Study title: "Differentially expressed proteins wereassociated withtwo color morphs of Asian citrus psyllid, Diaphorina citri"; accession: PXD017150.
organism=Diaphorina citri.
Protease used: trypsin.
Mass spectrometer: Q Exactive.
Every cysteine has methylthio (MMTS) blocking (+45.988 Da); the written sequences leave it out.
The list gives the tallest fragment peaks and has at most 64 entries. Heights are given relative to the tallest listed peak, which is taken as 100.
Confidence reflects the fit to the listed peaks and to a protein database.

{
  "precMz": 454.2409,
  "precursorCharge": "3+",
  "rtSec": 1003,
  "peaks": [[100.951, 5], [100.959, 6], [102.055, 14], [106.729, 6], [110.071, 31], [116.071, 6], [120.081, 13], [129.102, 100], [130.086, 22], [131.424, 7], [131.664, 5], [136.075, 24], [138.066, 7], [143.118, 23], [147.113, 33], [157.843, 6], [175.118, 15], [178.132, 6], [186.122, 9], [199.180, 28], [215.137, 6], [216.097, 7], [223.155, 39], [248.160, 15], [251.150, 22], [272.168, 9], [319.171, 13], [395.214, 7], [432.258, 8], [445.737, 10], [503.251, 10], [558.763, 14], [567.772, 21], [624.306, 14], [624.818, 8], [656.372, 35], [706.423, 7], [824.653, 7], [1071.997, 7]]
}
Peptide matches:
  IIEDTNDKLSGR (0.99)
Calculated monoisotopic mass: 1359.6994 Da
Intensity explained: 24%
Measured neutral mass: 1359.701 Da
Marked peaks: 102.06 = Imm-E; 175.12 = y1; 199.18 = a2; 272.17 = y5-NH3++; 319.17 = y3; 395.21 = y7++; 432.26 = y4; 445.74 = y8++; 503.25 = y9++; 558.76 = y10-H2O++; 567.77 = y10++